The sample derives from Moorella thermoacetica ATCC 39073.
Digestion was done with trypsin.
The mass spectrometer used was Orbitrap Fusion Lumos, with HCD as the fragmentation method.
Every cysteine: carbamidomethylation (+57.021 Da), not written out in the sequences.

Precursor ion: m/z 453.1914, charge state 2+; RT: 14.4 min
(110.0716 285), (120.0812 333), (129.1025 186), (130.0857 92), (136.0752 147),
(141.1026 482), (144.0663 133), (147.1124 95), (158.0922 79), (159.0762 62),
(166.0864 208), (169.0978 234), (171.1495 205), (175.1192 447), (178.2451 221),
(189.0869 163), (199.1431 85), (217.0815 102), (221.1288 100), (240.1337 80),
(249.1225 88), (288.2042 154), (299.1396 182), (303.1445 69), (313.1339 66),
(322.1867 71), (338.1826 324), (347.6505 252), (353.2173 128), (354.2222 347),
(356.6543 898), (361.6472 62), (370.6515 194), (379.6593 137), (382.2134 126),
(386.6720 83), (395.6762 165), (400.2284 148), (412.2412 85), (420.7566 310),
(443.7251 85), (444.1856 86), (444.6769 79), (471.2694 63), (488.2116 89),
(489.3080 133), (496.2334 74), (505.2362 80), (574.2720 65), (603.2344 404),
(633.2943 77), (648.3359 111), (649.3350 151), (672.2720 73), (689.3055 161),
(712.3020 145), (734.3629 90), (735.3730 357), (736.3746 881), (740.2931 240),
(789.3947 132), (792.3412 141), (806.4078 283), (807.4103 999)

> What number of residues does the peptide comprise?
The peptide has 7 residues.

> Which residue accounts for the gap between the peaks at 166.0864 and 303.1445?
That is a gap of 137.0581, so it matches histidine (H) (residue mass 137.0589).

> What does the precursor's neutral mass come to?
Result 904.368 Da; calc: (m/z − 1.00728) × 2.

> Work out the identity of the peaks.
110.0716 is Imm-H, 120.0812 is Imm-F, 166.0864 is y1, 189.0869 is a2, 217.0815 is b2, 303.1445 is y2, 361.6472 is b6-H2O++, 370.6515 is b6++, 386.6720 is y6-H2O++, 395.6762 is y6++, 444.1856 is prec-H2O++, 444.6769 is prec-NH3++, 488.2116 is b4, 574.2720 is y4, 603.2344 is b5, 672.2720 is y5-NH3, 689.3055 is y5, 712.3020 is a6, 740.2931 is b6

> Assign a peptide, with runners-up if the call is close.
  DTDRDHF (confidence 99%)

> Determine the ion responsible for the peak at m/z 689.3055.
The ion observed at m/z 689.3055 is y5. It represents the last 5 residues (DRDHF), charge 1+.